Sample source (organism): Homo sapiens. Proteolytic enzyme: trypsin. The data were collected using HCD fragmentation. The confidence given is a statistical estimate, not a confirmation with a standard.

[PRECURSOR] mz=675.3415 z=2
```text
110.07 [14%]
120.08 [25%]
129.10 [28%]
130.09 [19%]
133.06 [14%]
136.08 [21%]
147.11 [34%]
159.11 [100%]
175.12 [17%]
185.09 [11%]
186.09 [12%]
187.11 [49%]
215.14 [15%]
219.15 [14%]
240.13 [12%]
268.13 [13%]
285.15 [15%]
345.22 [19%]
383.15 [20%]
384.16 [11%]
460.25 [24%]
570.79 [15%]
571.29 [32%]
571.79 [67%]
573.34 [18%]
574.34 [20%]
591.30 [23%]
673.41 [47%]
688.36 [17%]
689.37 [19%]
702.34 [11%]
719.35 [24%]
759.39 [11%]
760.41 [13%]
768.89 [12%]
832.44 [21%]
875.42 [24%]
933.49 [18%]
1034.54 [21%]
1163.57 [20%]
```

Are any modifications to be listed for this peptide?
Yes, the peptide carries deamidation on Q3.

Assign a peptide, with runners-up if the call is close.
SVQ[+0.9840]TTLQTDEVK
Posterior probability: 99%

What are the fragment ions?
* 129.10 = y1-H2O
* 130.09 = y1-NH3
* 147.11 = y1
* 159.11 = a2
* 187.11 = b2
* 591.30 = y5
* 702.34 = y6-NH3
* 719.35 = y6
* 759.39 = b7
* 832.44 = y7
* 933.49 = y8
* 1034.54 = y9
* 1163.57 = y10

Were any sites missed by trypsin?
None were missed.

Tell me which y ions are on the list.
y1, y5, y6, y7, y8, y9 and y10.

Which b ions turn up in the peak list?
b2 and b7.